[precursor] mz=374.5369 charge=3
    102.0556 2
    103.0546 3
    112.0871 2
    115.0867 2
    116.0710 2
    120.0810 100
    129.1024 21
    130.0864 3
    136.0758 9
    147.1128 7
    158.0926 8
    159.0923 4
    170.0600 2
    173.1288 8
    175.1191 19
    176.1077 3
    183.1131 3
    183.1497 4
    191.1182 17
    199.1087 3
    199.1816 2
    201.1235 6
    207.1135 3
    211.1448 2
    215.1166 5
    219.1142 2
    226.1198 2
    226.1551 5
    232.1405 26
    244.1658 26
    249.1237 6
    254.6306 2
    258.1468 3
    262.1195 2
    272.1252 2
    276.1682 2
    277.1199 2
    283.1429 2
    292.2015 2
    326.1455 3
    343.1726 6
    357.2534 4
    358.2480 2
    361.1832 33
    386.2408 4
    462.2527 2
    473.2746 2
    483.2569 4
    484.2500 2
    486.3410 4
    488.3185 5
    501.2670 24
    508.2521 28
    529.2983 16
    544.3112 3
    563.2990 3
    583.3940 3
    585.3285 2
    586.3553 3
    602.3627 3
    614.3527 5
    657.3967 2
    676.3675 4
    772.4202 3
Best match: KTGVDLFEGR (99%)
Mods: none
Elemental formula: C49H80N14O16
Calculated monoisotopic mass: 1120.5877 Da
Backbone bonds with an ion: 6 of 9
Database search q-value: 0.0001
Neutral mass: 1120.589 Da
Fragment assignments:
- 120.0810: F immonium
- 361.1832: y3+
- 508.2521: y4+
- 232.1405: y2+
- 501.2670: b5+
- 175.1191: y1+
- 158.0926: y1-NH3+
- 249.1237: int(FE-CO)
- 343.1726: y3-H2O+
- 614.3527: b6+
- 215.1166: y2-NH3+
- 386.2408: b4+
- 483.2569: b5-H2O+
- 586.3553: a6+
- 258.1468: int(TGV)
- 112.0871: R-NH3 immonium
- 254.6306: y4++
- 473.2746: a5+
- 277.1199: int(FE)
- 358.2480: a4+
- 272.1252: int(GVD)
- 102.0556: E immonium

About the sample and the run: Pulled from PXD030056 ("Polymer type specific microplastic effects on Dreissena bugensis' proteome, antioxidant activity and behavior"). Source organism: Dreissena rostriformis bugensis. Sample details: material: digestive gland. The sample was digested using trypsin. Data acquired on Q Exactive HF-X.